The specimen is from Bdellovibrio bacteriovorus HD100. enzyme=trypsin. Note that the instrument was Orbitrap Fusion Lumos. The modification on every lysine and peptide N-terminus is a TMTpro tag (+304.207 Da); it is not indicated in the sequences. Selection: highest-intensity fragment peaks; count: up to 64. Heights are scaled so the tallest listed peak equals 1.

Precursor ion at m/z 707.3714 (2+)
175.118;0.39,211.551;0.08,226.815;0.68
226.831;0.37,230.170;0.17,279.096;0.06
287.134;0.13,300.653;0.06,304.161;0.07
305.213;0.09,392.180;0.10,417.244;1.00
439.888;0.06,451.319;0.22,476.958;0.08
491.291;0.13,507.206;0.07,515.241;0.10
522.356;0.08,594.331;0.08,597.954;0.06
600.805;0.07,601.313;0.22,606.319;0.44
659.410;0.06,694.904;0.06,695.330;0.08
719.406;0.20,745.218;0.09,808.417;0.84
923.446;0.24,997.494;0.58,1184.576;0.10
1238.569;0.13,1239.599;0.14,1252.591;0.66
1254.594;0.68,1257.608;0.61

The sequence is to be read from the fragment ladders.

At charge 2+, a precursor m/z of 707.3714 gives a neutral mass of 1412.728 Da.

y series, read from the C-terminus, beginning at water plus a proton (19.018):
y1 175.118: +156.100 = R
y2 304.161: +129.043 = E
y3 417.244: +113.083 = L/I
y5 695.330: +278.086 = a gap (could be D + Y, or M + M(+15.99), in either order)
y6 808.417: +113.087 = L/I
y7 923.446: +115.029 = D
Difference between MH+ and the last y ion: 490.29 = W with the terminal +304.21

b-ion ladder, read starting at the N-terminus, from a single proton (1.007):
b1 491.291: +490.284 = W with the terminal +304.21
b2 606.319: +115.028 = D
b3 719.406: +113.087 = L/I
b5 997.494: +278.088 = a gap (could be D + Y, or M + M(+15.99), in either order)
MH+ less water exceeds the last b ion by 398.23, corresponding to a gap, not read here

From these steps alone: WDL<gap 278.088>LER. L is written for L/I.

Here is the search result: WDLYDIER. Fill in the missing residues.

278.088 Da is YD, whose residues add up to 278.090.
Total: 1412.726 Da calculated, 1412.728 Da from the precursor.

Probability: 99%
Peak identities: {"175.12": "y1", "279.10": "int YD", "287.13": "y2-NH3", "304.16": "y2", "305.21": "tag ion", "392.18": "int DLY", "417.24": "y3", "491.29": "b1", "507.21": "int DLYD", "515.24": "y4-NH3", "606.32": "b2", "695.33": "y5", "719.41": "b3", "808.42": "y6", "923.45": "y7", "997.49": "b5", "1239.60": "b7"}